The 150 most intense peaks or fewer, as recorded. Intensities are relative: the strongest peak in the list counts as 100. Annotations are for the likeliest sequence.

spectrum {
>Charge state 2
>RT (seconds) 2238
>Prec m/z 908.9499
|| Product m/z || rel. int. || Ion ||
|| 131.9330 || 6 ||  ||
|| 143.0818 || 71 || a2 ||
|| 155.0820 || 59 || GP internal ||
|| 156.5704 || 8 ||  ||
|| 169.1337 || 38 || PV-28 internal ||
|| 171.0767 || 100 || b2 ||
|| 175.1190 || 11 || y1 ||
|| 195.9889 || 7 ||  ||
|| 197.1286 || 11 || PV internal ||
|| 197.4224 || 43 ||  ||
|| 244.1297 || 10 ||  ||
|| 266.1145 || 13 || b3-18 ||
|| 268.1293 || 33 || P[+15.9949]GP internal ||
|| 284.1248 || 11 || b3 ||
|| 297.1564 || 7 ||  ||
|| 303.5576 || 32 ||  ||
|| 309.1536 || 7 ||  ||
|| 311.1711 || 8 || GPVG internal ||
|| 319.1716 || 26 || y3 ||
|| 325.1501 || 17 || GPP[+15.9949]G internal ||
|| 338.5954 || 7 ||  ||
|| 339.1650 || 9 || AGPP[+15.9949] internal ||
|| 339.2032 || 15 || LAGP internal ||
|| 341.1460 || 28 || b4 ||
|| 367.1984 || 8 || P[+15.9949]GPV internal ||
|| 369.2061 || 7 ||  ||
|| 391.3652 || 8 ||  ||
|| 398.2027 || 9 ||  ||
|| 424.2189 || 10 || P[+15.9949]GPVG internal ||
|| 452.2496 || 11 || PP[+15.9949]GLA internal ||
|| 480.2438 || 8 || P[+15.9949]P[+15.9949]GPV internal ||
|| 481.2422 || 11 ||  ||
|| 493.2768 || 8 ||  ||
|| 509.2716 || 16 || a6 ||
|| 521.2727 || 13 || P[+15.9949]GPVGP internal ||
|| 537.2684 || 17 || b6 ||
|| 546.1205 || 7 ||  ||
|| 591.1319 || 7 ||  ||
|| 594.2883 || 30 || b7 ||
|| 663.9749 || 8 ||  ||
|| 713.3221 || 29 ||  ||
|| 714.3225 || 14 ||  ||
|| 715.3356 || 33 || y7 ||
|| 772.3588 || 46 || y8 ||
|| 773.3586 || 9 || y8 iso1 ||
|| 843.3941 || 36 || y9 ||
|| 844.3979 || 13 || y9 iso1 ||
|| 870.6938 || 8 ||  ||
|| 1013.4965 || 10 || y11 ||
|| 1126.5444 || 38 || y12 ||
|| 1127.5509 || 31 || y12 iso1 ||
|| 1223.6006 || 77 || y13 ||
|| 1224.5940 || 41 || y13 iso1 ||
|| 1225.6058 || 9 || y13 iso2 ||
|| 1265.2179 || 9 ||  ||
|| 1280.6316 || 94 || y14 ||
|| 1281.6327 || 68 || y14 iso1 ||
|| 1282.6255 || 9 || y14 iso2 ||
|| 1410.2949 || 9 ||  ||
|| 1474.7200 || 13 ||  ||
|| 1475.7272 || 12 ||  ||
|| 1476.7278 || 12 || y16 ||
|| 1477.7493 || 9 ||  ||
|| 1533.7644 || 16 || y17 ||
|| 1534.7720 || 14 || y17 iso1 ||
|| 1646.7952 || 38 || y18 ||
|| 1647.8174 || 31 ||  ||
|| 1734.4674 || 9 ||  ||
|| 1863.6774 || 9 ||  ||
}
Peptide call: GP[+15.9949]P[+15.9949]GPVGPP[+15.9949]GLAGPP[+15.9949]GESGR (leaning)
Measured neutral mass: 1815.885 Da

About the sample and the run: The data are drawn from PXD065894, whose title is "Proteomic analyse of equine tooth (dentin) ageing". The sample comes from Equus caballus. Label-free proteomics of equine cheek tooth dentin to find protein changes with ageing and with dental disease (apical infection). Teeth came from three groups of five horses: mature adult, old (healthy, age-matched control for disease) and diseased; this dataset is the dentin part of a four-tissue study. The proteins had been digested by trypsin. MS/MS acquired on Q Exactive HF.